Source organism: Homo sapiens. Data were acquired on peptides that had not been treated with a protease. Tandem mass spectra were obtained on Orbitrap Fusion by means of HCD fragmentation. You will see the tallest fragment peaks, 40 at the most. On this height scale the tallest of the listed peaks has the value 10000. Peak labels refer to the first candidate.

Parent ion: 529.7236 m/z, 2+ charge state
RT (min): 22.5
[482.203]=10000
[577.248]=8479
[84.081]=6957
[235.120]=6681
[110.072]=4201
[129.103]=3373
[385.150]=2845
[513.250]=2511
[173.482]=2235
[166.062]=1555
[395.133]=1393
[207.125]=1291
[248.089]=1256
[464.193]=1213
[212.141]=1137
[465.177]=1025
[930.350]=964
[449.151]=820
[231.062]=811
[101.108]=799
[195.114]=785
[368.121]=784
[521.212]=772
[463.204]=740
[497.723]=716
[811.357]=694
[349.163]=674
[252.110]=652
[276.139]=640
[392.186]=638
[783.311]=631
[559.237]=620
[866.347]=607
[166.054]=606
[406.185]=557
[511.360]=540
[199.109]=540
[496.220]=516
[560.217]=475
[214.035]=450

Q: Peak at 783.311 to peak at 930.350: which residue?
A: The interval measures 147.039 and matches methionine (M) with oxidation, residue mass 147.035.

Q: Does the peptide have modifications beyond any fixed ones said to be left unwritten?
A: Yes, the following: oxidation on M2.

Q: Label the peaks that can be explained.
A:
| m/z | ion |
|---|---|
| 248.089 | y2 +ND |
| 385.150 | y3 +H |
| 482.203 | y4 +P |
| 783.311 | y6 +WD |
| 930.350 | y7 +M[Oxidation] |
| 276.139 | b2 +KM[Oxidation] |
| 577.248 | b4 +WD |
| 811.357 | b6 +PH |
| 406.185 | b6 2+ |
| 463.204 | b7 2+ +N |
| 231.062 | y2-NH3 |
| 368.121 | y3-NH3 |
| 464.193 | y4-H2O |
| 465.177 | y4-NH3 |
| 866.347 | y7-CH4SO |
| 212.141 | b2-CH4SO |
| 513.250 | b4-CH4SO |
| 559.237 | b4-H2O |
| 560.217 | b4-NH3 |
| 101.108 | a1 |
| 497.723 | prec-CH4SO 2+ |
| 521.212 | prec-NH3 2+ |
| 207.125 | int. PH-CO |
| 235.120 | int. PH |
| 252.110 | int. HN |
| 349.163 | int. PHN |
| 449.151 | int. M[Oxidation]WD |
| 84.081 | imm. K-NH3 |
| 110.072 | imm. H |

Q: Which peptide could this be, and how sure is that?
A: KM[Oxidation]WDPHND - 0.99

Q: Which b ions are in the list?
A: b2, b4, b6 and b7.

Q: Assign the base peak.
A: That peak, m/z 482.203, is y4: the last 4 residues (PHND), charge 1+.